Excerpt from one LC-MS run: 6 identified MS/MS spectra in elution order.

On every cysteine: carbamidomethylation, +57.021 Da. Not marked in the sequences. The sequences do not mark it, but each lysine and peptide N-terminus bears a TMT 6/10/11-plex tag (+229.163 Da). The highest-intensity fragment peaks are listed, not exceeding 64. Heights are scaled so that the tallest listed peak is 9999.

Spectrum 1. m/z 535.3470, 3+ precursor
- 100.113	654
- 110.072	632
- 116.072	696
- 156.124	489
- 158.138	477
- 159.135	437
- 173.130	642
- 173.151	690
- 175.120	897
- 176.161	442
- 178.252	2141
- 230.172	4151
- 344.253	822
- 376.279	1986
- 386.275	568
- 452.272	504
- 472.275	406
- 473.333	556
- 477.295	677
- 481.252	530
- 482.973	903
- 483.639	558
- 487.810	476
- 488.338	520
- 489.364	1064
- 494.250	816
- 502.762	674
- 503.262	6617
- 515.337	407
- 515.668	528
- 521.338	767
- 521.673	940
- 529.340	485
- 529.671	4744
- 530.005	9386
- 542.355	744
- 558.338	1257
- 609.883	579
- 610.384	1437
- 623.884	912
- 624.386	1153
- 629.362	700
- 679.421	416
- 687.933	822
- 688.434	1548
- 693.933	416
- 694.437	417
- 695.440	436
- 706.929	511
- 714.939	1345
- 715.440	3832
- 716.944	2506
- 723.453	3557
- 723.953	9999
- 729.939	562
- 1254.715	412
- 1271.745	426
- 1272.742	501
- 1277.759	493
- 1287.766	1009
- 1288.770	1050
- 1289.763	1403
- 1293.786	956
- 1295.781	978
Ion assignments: 230.172 cleaved tag, 376.279 y1, 386.275 b1, 488.338 y4²⁺, 489.364 y2, 529.340 precursor-H2O³⁺, 529.671 precursor-NH3³⁺, 558.338 b5²⁺, 609.883 y6²⁺, 629.362 b3
Candidate sequences:
1. RNEKEIK (85%)

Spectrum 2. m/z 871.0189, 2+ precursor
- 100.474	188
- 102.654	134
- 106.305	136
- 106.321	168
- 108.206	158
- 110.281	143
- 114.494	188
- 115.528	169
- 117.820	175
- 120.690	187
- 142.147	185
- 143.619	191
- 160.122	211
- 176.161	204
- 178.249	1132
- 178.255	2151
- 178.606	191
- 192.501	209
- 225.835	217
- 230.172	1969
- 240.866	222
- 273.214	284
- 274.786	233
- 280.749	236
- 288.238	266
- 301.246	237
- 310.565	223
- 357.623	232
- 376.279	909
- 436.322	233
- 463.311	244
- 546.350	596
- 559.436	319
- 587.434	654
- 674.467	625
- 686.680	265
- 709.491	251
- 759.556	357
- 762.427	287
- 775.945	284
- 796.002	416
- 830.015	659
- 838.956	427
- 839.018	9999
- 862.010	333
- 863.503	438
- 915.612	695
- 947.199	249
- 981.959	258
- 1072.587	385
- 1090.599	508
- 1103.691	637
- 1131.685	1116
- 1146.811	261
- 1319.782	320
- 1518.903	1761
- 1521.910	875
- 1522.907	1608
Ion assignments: 230.172 cleaved tag, 376.279 y1, 463.311 y2, 546.350 y3-CH4SO, 559.436 a1, 587.434 b1, 674.467 b2, 759.556 a3, 762.427 y5-CH4SO, 839.018 precursor-CH4SO²⁺, 862.010 precursor-H2O²⁺, 915.612 b4, 1090.599 y8-CH4SO, 1103.691 a6, 1131.685 b6
Candidate sequences:
1. KSIQSEM(ox)SK (90%)

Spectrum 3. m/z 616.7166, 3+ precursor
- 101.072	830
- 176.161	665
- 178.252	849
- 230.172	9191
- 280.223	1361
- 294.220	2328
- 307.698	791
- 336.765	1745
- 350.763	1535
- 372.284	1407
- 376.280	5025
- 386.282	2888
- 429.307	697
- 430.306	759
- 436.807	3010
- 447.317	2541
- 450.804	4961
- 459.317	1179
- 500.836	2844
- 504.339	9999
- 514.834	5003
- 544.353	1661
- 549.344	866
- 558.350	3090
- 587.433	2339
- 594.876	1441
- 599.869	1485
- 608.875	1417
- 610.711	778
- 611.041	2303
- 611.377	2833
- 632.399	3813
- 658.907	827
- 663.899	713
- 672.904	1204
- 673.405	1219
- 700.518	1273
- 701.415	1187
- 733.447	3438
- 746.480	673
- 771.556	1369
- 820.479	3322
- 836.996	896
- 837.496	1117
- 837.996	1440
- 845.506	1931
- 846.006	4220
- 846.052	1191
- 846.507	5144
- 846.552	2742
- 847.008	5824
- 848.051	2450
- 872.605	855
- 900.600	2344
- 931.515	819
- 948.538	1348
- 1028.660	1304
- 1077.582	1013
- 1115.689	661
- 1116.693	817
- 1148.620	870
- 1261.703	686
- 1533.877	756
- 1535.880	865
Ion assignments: 101.072 Imm-Q, 230.172 cleaved tag, 294.220 b1²⁺, 350.763 b2²⁺, 376.280 y1, 386.282 b3²⁺, 429.307 y2-H2O, 447.317 y2, 450.804 b4²⁺, 504.339 y3, 514.834 b5²⁺, 549.344 b6-H2O²⁺, 558.350 b6²⁺, 587.433 b1, 599.869 b7-H2O²⁺, 608.875 b7²⁺, 610.711 precursor-H2O³⁺, 611.041 precursor-NH3³⁺, 611.377 precursor-NH3³⁺ M+1, 632.399 y4, 663.899 b8-H2O²⁺, 672.904 b8²⁺, 673.405 b8²⁺ M+1, 700.518 b2, 701.415 b9²⁺, 733.447 y5, 771.556 b3, 820.479 y6, 872.605 a4, 900.600 b4, 931.515 y7-NH3, 948.538 y7, 1028.660 b5, 1077.582 y8, 1115.689 b6, 1116.693 b6 M+1, 1148.620 y9, 1261.703 y10
Candidate sequences:
1. KLAEQSTQGAK (99%)

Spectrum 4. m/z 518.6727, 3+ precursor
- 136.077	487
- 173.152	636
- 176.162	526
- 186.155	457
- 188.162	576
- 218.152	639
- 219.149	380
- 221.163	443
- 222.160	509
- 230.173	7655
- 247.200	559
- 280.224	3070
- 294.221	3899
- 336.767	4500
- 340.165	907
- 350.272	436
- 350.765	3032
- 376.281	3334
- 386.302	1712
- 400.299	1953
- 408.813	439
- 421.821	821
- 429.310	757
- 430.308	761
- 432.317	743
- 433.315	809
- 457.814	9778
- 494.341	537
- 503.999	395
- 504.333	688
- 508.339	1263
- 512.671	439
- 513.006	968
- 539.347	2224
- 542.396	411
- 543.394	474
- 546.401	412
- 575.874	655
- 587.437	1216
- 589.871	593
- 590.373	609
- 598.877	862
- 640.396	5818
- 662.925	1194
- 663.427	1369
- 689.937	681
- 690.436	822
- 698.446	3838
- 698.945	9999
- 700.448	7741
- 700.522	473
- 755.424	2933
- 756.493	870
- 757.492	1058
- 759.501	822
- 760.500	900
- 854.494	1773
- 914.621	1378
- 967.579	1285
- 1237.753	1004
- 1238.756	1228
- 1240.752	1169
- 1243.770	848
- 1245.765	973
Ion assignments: 136.077 Imm-Y, 230.173 cleaved tag, 294.221 b1²⁺, 350.765 b2²⁺, 376.281 y1, 400.299 b3²⁺, 457.814 b4²⁺, 508.339 b5²⁺, 512.671 precursor-H2O³⁺, 539.347 y2, 587.437 b1, 589.871 b6²⁺, 590.373 b6²⁺ M+1, 640.396 y3, 700.522 b2, 755.424 y4, 854.494 y5, 914.621 b4, 967.579 y6
Candidate sequences:
1. KIVDTYK (99%)

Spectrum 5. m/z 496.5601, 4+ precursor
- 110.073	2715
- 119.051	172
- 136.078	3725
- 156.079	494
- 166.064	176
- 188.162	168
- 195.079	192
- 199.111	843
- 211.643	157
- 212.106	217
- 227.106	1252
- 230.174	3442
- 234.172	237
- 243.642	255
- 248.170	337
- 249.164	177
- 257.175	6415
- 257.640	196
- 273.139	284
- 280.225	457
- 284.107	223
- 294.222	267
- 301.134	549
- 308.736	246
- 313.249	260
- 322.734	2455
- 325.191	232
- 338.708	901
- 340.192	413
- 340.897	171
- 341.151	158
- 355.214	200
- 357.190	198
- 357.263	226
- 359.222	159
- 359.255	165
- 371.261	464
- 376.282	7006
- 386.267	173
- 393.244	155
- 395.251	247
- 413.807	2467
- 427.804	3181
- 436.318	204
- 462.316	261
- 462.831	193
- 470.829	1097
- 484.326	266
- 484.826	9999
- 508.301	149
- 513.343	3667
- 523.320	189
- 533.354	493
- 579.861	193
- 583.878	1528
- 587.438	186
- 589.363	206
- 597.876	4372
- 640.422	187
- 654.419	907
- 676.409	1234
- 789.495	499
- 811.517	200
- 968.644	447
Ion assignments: 110.073 Imm-H, 136.078 Imm-Y, 199.111 internal PE-CO, 212.106 internal NP, 227.106 internal PE, 230.174 cleaved tag, 257.175 y2²⁺, 273.139 internal YH-CO, 294.222 b1²⁺, 301.134 internal YH, 322.734 b2²⁺, 325.191 internal PIN, 338.708 y3²⁺, 340.192 internal PEL, 341.151 internal NPE, 359.255 y1-NH3, 371.261 b3²⁺, 376.282 y1, 395.251 y4²⁺, 427.804 b4²⁺, 484.826 b5²⁺, 508.301 y6²⁺, 513.343 y2, 533.354 b6²⁺, 587.438 b1, 589.363 b7-NH3²⁺, 597.876 b7²⁺, 654.419 b8²⁺, 676.409 y3, 789.495 y4, 968.644 b5
Candidate sequences:
1. KGPINPELYHK (99%)

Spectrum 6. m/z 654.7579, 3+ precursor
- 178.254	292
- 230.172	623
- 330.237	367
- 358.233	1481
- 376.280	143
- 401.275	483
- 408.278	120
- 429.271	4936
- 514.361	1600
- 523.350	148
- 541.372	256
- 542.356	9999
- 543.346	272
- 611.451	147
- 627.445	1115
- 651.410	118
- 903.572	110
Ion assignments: 230.172 cleaved tag, 376.280 y1, 408.278 b3²⁺, 523.350 y2, 543.346 b6²⁺, 651.410 y3
Candidate sequences:
1. LKDGVNLLQFK (90%)

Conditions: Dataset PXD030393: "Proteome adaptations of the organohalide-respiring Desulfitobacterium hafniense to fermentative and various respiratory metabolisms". Organism of origin: Desulfitobacterium hafniense DCB-2. Sample conditions: strain: DCB-2; material: cells; extract: OFF-Gel peptide fraction; fraction: 11. Proteolysis was carried out with trypsin. Instrument: Orbitrap Fusion Lumos; fragmentation: HCD.